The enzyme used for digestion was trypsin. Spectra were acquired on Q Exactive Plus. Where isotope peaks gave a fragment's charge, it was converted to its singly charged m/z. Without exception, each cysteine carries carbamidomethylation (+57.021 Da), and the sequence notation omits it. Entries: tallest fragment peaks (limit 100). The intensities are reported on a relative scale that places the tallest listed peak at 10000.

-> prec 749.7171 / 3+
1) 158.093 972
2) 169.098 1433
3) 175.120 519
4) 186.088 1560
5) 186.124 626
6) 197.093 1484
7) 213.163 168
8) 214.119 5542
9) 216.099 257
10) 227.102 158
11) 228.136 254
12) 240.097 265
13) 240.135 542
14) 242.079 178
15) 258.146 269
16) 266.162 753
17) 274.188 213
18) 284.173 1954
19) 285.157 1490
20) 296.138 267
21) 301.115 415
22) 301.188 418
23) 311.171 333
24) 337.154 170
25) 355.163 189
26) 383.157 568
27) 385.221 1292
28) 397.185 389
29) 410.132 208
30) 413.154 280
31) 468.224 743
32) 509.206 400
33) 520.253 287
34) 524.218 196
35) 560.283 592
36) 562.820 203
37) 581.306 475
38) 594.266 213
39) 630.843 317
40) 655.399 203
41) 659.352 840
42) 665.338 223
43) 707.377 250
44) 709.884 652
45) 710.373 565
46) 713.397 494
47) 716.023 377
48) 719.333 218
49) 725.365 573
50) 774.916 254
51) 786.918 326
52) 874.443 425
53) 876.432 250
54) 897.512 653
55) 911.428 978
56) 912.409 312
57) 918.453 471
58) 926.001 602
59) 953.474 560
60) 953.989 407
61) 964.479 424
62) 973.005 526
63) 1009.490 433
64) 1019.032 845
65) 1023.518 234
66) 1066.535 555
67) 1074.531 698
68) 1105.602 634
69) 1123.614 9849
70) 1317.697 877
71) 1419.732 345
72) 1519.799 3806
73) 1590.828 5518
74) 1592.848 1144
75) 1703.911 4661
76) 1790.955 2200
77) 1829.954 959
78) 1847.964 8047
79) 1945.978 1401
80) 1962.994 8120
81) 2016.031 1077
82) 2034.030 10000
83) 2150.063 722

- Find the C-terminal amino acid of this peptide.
  Lysine, written K.

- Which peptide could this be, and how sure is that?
  VNADGSLATTGHPEALGSALTHK (confidence 99%)

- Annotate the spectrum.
  y21 (2034.030); y11 (1123.614); y20 (1962.994); y19 (1847.964); b2 (214.119); y16 (1590.828); y17 (1703.911); y15 (1519.799); y18 (1790.955); y2 (284.173); internal NA (186.088); b3 (285.157); b2-NH3 (197.093); b21-H2O (1945.978); y3 (385.221); y21-H2O (2016.031); internal NA-CO (158.093); y19-H2O (1829.954); y13 (1317.697); y13^2+ (659.352); y2-H2O (266.162); y22^2+ (1074.531); y9 (897.512); y11-H2O (1105.602); a2 (186.124); b4-NH3 (383.157); internal GSL-H2O (240.135); y20-H2O^2+ (973.005); y7 (713.397); internal NAD (301.115); internal TTGH (397.185); y16-H2O^2+ (786.918); y12^2+ (630.843); internal GSL (258.146); internal TGH (296.138); internal GSA (216.099); internal PE (227.102)

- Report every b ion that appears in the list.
  b2 and b3.

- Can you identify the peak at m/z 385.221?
  The ion y3 accounts for m/z 385.221: the last 3 residues (THK), charge 1+.

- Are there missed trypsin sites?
  No site was missed.